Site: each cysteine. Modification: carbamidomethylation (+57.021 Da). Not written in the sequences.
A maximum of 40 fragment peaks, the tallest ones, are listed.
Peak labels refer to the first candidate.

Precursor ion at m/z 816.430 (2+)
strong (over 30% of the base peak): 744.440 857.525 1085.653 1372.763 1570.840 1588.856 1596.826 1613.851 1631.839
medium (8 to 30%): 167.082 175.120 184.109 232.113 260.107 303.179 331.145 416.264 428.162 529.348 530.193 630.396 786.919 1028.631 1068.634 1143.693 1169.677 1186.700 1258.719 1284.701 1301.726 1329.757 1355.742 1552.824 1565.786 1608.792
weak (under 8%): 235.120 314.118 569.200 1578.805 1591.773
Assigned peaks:
175.120 → y1 +R
303.179 → y2 +Q
416.264 → y3 +L
529.348 → y4 +L
630.396 → y5 +T
744.440 → y6 +N
857.525 → y7 +L
1028.631 → y8 +K[Carbamyl]
1085.653 → y9 +G
1186.700 → y10 +T
1301.726 → y11 +D
1372.763 → y12 +A
260.107 → b2 +QM
331.145 → b3 +A
1169.677 → y10-NH3
1284.701 → y11-NH3
1355.742 → y12-NH3
314.118 → b3-NH3
428.162 → b4-H2O
530.193 → b5-NH3
232.113 → a2
Shortlist:
1. QMADTGK[Carbamyl]LNTLLQR, 90%
Mods: carbamylation on K7
Chemical formula: C67H118N22O23S
Calculated monoisotopic mass: 1630.8461 Da
Source protein: Heterogeneous nuclear ribonucleoprotein U (HNRNPU, Q00839)
Position in protein: 545-558
Taxon: Homo sapiens

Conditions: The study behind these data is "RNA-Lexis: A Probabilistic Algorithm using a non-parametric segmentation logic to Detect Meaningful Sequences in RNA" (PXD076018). Organism(s): Homo sapiens. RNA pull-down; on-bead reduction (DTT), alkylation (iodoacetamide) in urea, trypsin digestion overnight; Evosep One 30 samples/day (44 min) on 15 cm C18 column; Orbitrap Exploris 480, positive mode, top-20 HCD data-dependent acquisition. Peptides were produced with trypsin as the protease. Instrument of acquisition: Orbitrap Exploris 480. Note that fragments of known charge are reported as if singly charged.